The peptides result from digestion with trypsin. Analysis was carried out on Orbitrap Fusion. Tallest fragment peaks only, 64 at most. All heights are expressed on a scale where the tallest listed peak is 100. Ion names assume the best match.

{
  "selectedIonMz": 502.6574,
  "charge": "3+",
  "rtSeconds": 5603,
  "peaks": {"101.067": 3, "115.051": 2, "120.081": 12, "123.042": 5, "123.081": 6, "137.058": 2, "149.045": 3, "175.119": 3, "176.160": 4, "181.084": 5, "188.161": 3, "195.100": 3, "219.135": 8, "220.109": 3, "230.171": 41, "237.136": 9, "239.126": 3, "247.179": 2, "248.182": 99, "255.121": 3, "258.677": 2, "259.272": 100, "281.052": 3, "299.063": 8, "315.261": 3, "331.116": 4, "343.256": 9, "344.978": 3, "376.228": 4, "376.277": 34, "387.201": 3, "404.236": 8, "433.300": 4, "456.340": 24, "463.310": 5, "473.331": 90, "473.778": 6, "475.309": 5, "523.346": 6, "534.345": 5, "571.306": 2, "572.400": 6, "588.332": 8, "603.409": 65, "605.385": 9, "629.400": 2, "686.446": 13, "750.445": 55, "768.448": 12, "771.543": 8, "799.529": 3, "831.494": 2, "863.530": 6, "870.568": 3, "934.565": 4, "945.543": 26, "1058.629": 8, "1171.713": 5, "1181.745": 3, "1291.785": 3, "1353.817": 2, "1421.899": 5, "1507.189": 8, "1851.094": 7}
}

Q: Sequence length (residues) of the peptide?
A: Residues: 9.

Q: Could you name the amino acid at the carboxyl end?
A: Residue: lysine (K).

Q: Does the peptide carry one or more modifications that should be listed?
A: Yes, namely a TMT 6/10/11-plex tag on the N-terminus, oxidation on M4 and a TMT 6/10/11-plex tag on K9.

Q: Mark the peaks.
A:
y1: 376.277
y2: 473.331
y3: 572.400
b1: 343.256
b2: 456.340
b3: 603.409
b4: 750.445
b5: 863.530
b6: 934.565
b4-CH4SO: 686.446
b5-CH4SO: 799.529
b6-CH4SO: 870.568
a1: 315.261
immonium F: 120.081
cleaved tag: 230.171

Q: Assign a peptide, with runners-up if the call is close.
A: [+229.1629]-LIFM[+15.9949]IAVPK[+229.1629] (prob. 0.99)

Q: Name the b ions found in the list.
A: b1, b2, b3, b4, b5 and b6.

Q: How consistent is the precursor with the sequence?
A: The calculated m/z comes out at 502.6558, for an error of +3.1 ppm.